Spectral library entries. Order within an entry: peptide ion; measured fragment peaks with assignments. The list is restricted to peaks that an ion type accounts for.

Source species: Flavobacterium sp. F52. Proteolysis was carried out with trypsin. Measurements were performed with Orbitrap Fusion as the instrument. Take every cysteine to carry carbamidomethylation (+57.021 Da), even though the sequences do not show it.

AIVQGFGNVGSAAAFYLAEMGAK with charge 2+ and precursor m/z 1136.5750
mass = 1386.673 RelativeIntensity = 19 ion = y(14)
mass = 1128.061 RelativeIntensity = 89 ion = prec-NH3++
mass = 1127.568 RelativeIntensity = 27 ion = prec-H2O++
mass = 1101.569 RelativeIntensity = 29 ion = b(12)
mass = 1044.513 RelativeIntensity = 90 ion = y(21)++
mass = 1029.498 RelativeIntensity = 31 ion = y(9)
mass = 994.977 RelativeIntensity = 100 ion = y(20)++
mass = 943.495 RelativeIntensity = 17 ion = b(10)
mass = 930.951 RelativeIntensity = 23 ion = y(19)++
mass = 886.478 RelativeIntensity = 93 ion = b(9)
mass = 882.433 RelativeIntensity = 55 ion = y(8)
mass = 787.409 RelativeIntensity = 19 ion = b(8)
mass = 719.374 RelativeIntensity = 27 ion = y(7)
mass = 616.344 RelativeIntensity = 64 ion = b(6)
mass = 606.291 RelativeIntensity = 47 ion = y(6)
mass = 599.316 RelativeIntensity = 16 ion = b(6)-NH3
mass = 535.257 RelativeIntensity = 32 ion = y(5)
mass = 333.157 RelativeIntensity = 16 ion = int. QGF
Assignment confidence: almost certain, 99%

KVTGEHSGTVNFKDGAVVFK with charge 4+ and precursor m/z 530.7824
mass = 864.436 RelativeIntensity = 13 ion = b(17)++
mass = 863.492 RelativeIntensity = 31 ion = y(8)
mass = 814.901 RelativeIntensity = 19 ion = b(16)++
mass = 735.397 RelativeIntensity = 100 ion = y(7)
mass = 734.893 RelativeIntensity = 17 ion = y(14)++
mass = 721.358 RelativeIntensity = 44 ion = b(7)-H2O
mass = 665.009 RelativeIntensity = 26 ion = y(19)+++ isotope
mass = 664.672 RelativeIntensity = 16 ion = y(19)+++
mass = 631.649 RelativeIntensity = 30 ion = y(18)+++
mass = 620.371 RelativeIntensity = 32 ion = y(6)
mass = 555.778 RelativeIntensity = 27 ion = b(11)++
mass = 547.266 RelativeIntensity = 15 ion = b(11)-NH3++
mass = 526.529 RelativeIntensity = 19 ion = prec-NH3++++
mass = 515.278 RelativeIntensity = 19 ion = b(5)
mass = 498.760 RelativeIntensity = 11 ion = b(10)++
mass = 490.238 RelativeIntensity = 13 ion = b(10)-NH3++
mass = 449.224 RelativeIntensity = 22 ion = b(9)++
mass = 440.715 RelativeIntensity = 15 ion = b(9)-NH3++
mass = 393.250 RelativeIntensity = 28 ion = y(3)
mass = 343.160 RelativeIntensity = 21 ion = int. DGAV
mass = 294.181 RelativeIntensity = 42 ion = y(2)
Assignment confidence: almost certain, 99%

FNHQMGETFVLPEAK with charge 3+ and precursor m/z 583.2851
mass = 945.380 RelativeIntensity = 9 ion = b(8)
mass = 927.371 RelativeIntensity = 23 ion = b(8)-H2O
mass = 844.338 RelativeIntensity = 24 ion = b(7)
mass = 803.462 RelativeIntensity = 23 ion = y(7)
mass = 658.273 RelativeIntensity = 8 ion = b(5)
mass = 656.393 RelativeIntensity = 73 ion = y(6)
mass = 577.276 RelativeIntensity = 8 ion = prec-H2O+++
mass = 557.327 RelativeIntensity = 50 ion = y(5)
mass = 527.231 RelativeIntensity = 13 ion = b(4)
mass = 464.189 RelativeIntensity = 14 ion = b(8)-H2O++
mass = 444.242 RelativeIntensity = 100 ion = y(4)
mass = 422.676 RelativeIntensity = 10 ion = b(7)++
Assignment confidence: almost certain, 99%

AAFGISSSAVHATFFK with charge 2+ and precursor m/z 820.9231
mass = 1181.592 RelativeIntensity = 65 ion = y(11)
mass = 1007.525 RelativeIntensity = 19 ion = y(9)
mass = 920.496 RelativeIntensity = 19 ion = y(8)
mass = 749.889 RelativeIntensity = 100 ion = y(14)++
mass = 741.385 RelativeIntensity = 19 ion = y(14)-NH3++
mass = 676.360 RelativeIntensity = 56 ion = y(13)++
mass = 613.331 RelativeIntensity = 19 ion = y(5)
mass = 591.298 RelativeIntensity = 19 ion = y(11)++
mass = 547.780 RelativeIntensity = 28 ion = y(10)++
mass = 460.254 RelativeIntensity = 20 ion = b(5)
mass = 432.258 RelativeIntensity = 47 ion = a(5)
mass = 389.214 RelativeIntensity = 25 ion = int. AFGI
mass = 347.171 RelativeIntensity = 64 ion = b(4)
mass = 345.176 RelativeIntensity = 19 ion = int. GISS
Assignment confidence: almost certain, 99%